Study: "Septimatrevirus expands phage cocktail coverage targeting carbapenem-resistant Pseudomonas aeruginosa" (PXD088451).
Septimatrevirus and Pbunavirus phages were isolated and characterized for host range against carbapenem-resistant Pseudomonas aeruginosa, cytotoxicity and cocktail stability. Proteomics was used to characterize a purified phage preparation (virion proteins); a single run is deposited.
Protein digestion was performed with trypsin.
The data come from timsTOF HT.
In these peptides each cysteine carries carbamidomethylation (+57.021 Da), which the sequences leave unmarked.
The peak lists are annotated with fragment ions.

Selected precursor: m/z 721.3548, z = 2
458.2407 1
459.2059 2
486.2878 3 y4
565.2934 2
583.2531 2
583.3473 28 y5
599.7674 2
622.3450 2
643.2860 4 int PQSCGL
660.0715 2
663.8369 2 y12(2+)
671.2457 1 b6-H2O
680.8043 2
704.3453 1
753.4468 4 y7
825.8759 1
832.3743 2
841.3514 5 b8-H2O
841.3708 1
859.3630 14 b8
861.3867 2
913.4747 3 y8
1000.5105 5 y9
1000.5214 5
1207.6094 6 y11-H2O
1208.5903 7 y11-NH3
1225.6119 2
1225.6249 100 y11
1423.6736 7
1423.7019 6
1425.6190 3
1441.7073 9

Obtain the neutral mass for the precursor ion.
The m/z less the proton mass (1.00728), all multiplied by 2, is 1440.695 Da.

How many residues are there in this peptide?
Residue count: 13.

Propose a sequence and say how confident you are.
DTPQSCGLPPIEK
Reliability: 99%

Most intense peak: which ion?
Peak at m/z 1225.6249, assigned y11: the last 11 residues (PQSCGLPPIEK), charge 1+.